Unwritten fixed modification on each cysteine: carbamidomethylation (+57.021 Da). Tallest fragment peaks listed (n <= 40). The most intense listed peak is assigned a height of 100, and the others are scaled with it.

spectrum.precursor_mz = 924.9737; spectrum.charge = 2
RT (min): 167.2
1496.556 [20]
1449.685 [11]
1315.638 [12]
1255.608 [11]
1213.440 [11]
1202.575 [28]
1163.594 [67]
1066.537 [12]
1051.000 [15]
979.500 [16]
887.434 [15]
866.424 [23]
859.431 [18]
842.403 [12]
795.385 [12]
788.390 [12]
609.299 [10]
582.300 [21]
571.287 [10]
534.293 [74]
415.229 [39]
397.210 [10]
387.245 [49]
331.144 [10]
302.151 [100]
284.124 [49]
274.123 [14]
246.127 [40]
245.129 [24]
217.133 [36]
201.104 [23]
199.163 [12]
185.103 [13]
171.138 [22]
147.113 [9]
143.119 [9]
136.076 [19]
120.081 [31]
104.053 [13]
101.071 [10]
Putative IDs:
1) QFLQAAEAIDDIPFGIT (very likely)
PTMs: none; Calculated monoisotopic mass: 1847.9305 Da; Matched intensity: 32%; Bond coverage: 4 of 16; From protein: Protein disulfide-isomerase (P4HB, P07237); Protein positions: 171-187; Observed mass: 1847.933 Da; Residues the ladder does not order: Q1-E7, I9-D11, P13-T17
Annotation: a1 at 101.071, F immonium at 120.081, internal PFG at 302.151, y5 at 534.293, b5-NH3 at 571.287, b7 at 788.390, b8-NH3 at 842.403, b8 at 859.431, b11 at 1202.575, b12 at 1315.638

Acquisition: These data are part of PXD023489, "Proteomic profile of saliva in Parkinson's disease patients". Origin (species): Homo sapiens. Sample conditions: material: saliva. The peptides result from digestion with trypsin. MS/MS acquired on Q Exactive.